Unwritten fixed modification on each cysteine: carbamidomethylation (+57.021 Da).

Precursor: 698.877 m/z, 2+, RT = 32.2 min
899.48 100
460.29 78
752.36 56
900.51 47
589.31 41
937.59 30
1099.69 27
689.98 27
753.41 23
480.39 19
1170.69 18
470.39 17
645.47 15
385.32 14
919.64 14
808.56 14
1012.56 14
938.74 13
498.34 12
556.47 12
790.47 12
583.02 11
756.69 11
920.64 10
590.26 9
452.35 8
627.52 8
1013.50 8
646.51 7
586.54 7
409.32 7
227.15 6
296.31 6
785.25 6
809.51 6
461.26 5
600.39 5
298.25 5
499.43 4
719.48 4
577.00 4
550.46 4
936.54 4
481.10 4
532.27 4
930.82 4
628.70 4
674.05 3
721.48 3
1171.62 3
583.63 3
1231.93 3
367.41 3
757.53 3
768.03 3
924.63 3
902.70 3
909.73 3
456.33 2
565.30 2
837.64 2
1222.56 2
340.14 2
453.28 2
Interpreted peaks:
ion	m/z
y4	460.29
y5 +E	589.31
y6 +Y	752.36
y7 +F	899.48
y8 +L	1012.56
y9 +S	1099.69
y9^2	550.46
y10 +A	1170.69
b2 +LL	227.15
b3 +A	298.25
b4 +S	385.32
b5 +L	498.34
b6 +F	645.47
b7 +Y	808.56
b8 +E	937.59
b11 +PST	1222.56
b4-H2O	367.41
b5-H2O	480.39
b6-H2O	627.52
b7-H2O	790.47
b8-H2O	919.64
a5	470.39
precursor-H2O^2	689.98
y4 iso1	461.26
b5 iso1	499.43
y5 iso1	590.26
b6-H2O iso1	628.70
b6 iso1	646.51
y6 iso1	753.41
b7 iso1	809.51
y7 iso1	900.51
b8-H2O iso1	920.64
b8 iso1	938.74
y8 iso1	1013.50
y10 iso1	1171.62
First choice: LLASLFYEPSTR, almost certain
Mods: none
Matched intensity: 83%
Backbone bonds with an ion: 8 of 11
Protein match: Aspartate carbamoyltransferase (pyrB, A0AAC9W2I9)
Protein positions: 43-54
Species: Eubacterium limosum
Measured neutral mass: 1395.739 Da
Order not shown by the fragments: P9-T11

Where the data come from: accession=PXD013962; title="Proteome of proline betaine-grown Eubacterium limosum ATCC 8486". Organism(s): Eubacterium limosum. Sample conditions: strain: ATCC 8486; material: cells; medium: defined medium with 50 mM proline betaine; treatment: growth substrate proline betaine. Enzyme used for proteolysis: trypsin. The peptides were measured on Orbitrap Fusion. Fragment m/z values are accurate only to about 0.5.